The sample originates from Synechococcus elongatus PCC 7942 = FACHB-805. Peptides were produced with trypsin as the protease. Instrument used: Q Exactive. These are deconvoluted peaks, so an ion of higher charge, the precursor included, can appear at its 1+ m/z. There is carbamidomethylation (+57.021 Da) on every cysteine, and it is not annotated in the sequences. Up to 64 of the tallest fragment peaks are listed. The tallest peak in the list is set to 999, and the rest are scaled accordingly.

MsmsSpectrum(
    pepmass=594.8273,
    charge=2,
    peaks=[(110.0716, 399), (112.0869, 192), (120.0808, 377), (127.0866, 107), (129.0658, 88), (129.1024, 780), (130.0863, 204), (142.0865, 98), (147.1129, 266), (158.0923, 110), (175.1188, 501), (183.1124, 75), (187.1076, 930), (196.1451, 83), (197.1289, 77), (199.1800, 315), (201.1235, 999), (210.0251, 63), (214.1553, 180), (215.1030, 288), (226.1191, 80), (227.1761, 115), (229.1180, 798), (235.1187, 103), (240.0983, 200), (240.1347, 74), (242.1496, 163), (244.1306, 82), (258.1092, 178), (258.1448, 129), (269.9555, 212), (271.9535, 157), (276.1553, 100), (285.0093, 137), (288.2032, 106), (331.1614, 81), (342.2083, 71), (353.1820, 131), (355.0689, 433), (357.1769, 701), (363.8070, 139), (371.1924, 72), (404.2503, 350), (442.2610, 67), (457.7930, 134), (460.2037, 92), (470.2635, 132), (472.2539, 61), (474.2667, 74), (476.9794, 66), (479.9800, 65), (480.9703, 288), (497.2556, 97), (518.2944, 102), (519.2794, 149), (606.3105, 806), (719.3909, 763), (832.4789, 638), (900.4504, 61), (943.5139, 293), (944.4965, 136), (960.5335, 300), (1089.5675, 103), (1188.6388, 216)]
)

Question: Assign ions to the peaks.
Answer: {"y1 +K": 147.1129, "y2 +E": 276.1553, "y3 +K": 404.2503, "y4 +D": 519.2794, "y5 +S": 606.3105, "y6 +L": 719.3909, "y7 +L": 832.4789, "y8 +Q": 960.5335, "y9 +E": 1089.5675, "b2 +VE": 229.1180, "b3 +Q": 357.1769, "b4 +L": 470.2635, "y1-H2O": 129.1024, "y1-NH3": 130.0863, "y2-H2O": 258.1448, "y8-NH3": 943.5139, "y8-NH3++": 472.2539, "a2": 201.1235, "int LL-CO": 199.1800, "int QL-CO": 214.1553, "int LL": 227.1761, "int EQ-H2O": 240.0983, "int QL": 242.1496, "int DK": 244.1306, "int EQ": 258.1092, "int SDK": 331.1614, "int EQL-H2O": 353.1820, "int EQL": 371.1924, "int SDKE": 460.2037}

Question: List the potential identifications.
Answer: VEQLLSDKEK (99%)

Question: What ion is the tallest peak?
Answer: Ion a2 is the peak at m/z 201.1235: the first 2 residues (VE), charge 1+, minus CO.

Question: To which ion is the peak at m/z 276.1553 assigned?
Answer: The identity of the m/z 276.1553 peak is y2: the last 2 residues (EK), charge 1+.